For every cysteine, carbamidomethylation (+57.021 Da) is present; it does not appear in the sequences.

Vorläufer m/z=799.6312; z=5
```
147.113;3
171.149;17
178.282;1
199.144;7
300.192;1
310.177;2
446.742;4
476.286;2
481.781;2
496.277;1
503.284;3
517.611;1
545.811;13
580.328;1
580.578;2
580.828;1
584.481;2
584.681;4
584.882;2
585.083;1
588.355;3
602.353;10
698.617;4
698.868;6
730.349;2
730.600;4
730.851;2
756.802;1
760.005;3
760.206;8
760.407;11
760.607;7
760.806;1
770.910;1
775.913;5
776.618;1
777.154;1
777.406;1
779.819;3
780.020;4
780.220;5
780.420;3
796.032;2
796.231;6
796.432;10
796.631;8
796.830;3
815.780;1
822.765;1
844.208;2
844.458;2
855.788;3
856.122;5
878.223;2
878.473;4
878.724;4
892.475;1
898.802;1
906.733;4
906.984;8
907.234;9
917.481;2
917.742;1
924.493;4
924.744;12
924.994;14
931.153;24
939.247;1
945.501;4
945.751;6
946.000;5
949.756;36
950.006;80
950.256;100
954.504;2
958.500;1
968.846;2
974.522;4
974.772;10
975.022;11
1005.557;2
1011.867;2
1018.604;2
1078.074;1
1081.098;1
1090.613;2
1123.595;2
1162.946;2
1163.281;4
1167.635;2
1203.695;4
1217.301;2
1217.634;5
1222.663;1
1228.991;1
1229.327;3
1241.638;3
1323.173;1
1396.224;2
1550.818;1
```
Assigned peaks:
y1 +K: 147.113
y2 +Y: 310.177
y8++: 476.286
y10 +SE: 1167.635
y14: 1550.818
y14++: 775.913
y14+++: 517.611
y16++ +PW: 917.481
y21+++: 822.765
y22+++ +V: 855.788
y23+++ +E: 898.802
y24++ +P: 1396.224
y24+++: 931.153
y25+++ +I: 968.846
y33^5: 760.005
y34^5 +V: 779.819
b2 +VV: 199.144
b3 +T: 300.192
b9++: 481.781
b10 +Q: 1090.613
b10++: 545.811
b11 +I: 1203.695
b11++: 602.353
b19++: 1081.098
b21++ +PW: 1222.663
b33+++: 1228.991
a2: 171.149
precursor-H2O^5: 796.032
precursor-NH3^5: 796.231
y33^5 M+1: 760.206
y33^5 M+2: 760.407
y33^5 M+3: 760.607
y34^5 M+1: 780.020
y34^5 M+2: 780.220
y34^5 M+3: 780.420
precursor-NH3^5 M+1: 796.432
precursor-NH3^5 M+2: 796.631
precursor-NH3^5 M+3: 796.830
y22+++ M+1: 856.122
b33+++ M+1: 1229.327
Call: VVTANHRALQIPEVYLREAPWPSAQSEIRTISAYK (highly likely)
Modified residues: none
Formula: C180H285N51O52
Calculated monoisotopic mass: 3993.1225 Da

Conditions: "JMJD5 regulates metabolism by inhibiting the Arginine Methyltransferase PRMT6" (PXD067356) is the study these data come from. Organisms in this study: Homo sapiens and Mus musculus. Conditions of this sample: genotype: JMJD5 wild type. Digestion of the proteins employed trypsin. These are HCD spectra acquired on Orbitrap Fusion Lumos.